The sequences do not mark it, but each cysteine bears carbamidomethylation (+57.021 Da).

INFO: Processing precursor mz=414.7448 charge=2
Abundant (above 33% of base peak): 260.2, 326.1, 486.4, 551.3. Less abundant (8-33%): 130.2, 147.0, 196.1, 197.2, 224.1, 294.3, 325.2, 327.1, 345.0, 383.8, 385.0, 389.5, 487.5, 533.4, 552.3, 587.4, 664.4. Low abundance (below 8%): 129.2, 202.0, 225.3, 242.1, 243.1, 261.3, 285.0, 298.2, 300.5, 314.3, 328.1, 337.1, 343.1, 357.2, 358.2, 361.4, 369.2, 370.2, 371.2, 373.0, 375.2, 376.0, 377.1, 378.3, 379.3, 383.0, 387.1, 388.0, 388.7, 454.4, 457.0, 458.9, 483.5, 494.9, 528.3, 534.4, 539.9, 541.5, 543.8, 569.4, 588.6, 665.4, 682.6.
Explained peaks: 129.2 (y1-18); 130.2 (y1-17); 147.0 (y1); 224.1 (b2-18); 260.2 (y2); 294.3 (y5^2); 325.2 (b3-18); 326.1 (b3-17); 389.5 (y3); 486.4 (y4); 487.5 (y4 isotope); 551.3 (b5-18); 587.4 (y5); 588.6 (y5 isotope); 664.4 (b6-18)
Match: QLTPEIK (90%)
Molecular formula: C37H65N9O12 | Calculated mass: 827.4753 Da | Share of listed intensity explained: 60% | Cleavages seen: 5 of 6 | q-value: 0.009 | From protein: Alpha-2-macroglobulin like 1 (A2ML1, A0A8V0ZQ48) | Taxon: Gallus gallus | Neutral mass: 827.475 Da

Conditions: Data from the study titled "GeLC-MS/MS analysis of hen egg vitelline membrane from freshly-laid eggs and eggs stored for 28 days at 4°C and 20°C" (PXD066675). Material from Gallus gallus was analysed. The sample: strain: Lohmann Tradition laying hens; material: egg vitelline membrane; time: 28 days storage; treatment: storage at 4 °C. Proteolytic enzyme: trypsin. These spectra were measured on LTQ Orbitrap Velos. Fragment m/z values are accurate only to about 0.5.